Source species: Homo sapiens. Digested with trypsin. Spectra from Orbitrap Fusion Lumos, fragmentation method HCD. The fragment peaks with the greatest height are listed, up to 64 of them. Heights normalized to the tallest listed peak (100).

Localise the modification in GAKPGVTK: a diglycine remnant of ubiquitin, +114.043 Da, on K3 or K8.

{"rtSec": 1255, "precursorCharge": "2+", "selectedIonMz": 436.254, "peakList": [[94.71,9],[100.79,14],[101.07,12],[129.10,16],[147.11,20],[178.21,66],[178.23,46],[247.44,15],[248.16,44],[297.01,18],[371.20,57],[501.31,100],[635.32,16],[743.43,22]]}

For y2+ at 248.16, b3+ at 371.20 and y5+ at 501.31, K3 gives a match and placement on K8 gives none. With the modification at K3, the peptide reads GAK(+114.04)PGVTK.

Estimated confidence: 0.99
Marked peaks: {"a2+": 101.07, "y1-H2O+": 129.10, "y1+": 147.11, "y2+": 248.16, "b3+": 371.20, "y5+": 501.31, "y6+": 743.43}